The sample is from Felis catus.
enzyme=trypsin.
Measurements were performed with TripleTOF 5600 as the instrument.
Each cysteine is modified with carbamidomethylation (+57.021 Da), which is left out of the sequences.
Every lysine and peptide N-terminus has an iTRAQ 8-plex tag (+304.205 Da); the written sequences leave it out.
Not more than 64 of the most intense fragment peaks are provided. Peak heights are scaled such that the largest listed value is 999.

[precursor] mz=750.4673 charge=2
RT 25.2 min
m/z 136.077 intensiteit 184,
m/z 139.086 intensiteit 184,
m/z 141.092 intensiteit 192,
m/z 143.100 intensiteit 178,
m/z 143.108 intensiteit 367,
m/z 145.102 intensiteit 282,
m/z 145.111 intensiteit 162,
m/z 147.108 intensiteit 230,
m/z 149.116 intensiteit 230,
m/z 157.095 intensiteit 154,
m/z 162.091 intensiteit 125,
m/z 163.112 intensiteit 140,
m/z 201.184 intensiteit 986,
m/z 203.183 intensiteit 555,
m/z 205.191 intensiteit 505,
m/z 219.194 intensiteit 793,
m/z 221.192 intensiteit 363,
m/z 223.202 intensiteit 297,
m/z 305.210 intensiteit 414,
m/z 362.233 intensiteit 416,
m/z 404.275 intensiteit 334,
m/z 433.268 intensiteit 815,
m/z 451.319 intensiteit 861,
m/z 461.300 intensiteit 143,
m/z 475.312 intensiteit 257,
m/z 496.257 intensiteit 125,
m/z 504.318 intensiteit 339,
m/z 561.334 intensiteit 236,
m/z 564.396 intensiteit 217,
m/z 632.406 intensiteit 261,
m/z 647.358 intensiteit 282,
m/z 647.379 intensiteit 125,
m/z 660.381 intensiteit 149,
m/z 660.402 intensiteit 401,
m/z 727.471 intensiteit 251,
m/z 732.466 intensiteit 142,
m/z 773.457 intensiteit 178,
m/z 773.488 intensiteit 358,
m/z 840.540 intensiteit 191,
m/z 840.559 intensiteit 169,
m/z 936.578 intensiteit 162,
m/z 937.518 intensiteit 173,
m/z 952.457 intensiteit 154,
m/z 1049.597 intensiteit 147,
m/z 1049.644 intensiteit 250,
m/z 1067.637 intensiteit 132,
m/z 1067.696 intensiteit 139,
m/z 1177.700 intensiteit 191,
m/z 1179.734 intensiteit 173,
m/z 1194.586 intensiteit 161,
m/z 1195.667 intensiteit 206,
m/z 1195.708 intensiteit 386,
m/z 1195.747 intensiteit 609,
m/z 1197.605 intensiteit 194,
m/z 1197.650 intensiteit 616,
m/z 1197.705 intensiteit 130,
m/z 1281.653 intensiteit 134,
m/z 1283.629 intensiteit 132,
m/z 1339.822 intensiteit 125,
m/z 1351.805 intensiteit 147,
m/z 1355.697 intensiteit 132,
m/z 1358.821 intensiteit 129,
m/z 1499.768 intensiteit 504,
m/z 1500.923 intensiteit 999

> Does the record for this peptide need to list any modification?
No, none.

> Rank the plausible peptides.
1) QAGVIYLK [99%]

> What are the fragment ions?
136.08  imm(Y)
433.27  b1
451.32  y1
504.32  b2
561.33  b3
564.40  y2
632.41  a4
660.40  b4
727.47  y3
773.49  b5
840.56  y4
1049.64  b7
1067.70  y7

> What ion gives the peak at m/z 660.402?
The peak at m/z 660.402 is the ion b4, which here means the first 4 residues (QAGV), charge 1+.

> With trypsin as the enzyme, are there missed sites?
No missed cleavages.

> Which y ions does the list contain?
y1, y2, y3, y4 and y7.

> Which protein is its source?
Importin N-terminal domain-containing protein (IPO7, A0ABI7Y290), residues 54 to 61.